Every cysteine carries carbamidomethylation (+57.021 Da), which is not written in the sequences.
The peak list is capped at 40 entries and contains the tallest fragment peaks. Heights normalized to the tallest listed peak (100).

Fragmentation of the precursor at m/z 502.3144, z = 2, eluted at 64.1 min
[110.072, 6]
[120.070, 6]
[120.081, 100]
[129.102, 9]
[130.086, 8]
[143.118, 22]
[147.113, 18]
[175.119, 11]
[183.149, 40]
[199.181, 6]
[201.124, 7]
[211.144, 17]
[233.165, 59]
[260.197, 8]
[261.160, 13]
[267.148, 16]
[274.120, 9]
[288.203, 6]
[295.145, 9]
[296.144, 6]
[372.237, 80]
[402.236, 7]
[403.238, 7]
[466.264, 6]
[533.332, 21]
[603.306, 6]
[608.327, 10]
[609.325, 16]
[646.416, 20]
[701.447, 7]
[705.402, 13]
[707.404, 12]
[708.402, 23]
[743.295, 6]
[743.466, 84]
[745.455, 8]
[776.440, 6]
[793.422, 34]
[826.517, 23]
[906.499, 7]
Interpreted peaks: 147.113 y1, 260.197 y2, 533.332 y5, 646.416 y6, 743.466 y7, 372.237 y7^2, 261.160 b2, 129.102 y1-18, 130.086 y1-17, 233.165 a2, 183.149 int LP-28, 211.144 int LP, 120.081 Imm-F
Peptide candidates:
1) FLPLATTLK (99%)
Modifications: none | Precursor mass error: +2.9 ppm | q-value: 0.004 | Protein: RRP12-like protein (Rrp12, Q6P5B0) | Measured neutral mass: 1002.614 Da | Cleavage: one end was not made by the enzyme | Order not shown by the fragments: F1-L2, A5-T7

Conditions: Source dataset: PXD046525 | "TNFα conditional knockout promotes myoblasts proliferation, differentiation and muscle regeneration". Sampled organism(s): Mus musculus. Recorded for this sample: material: primary myoblasts; genotype: floxed control (Tnf flox); time: 2 days differentiation; extract: nuclear protein fraction. The protein sample was treated with trypsin for digestion. Measured on Orbitrap Exploris 480 (HCD).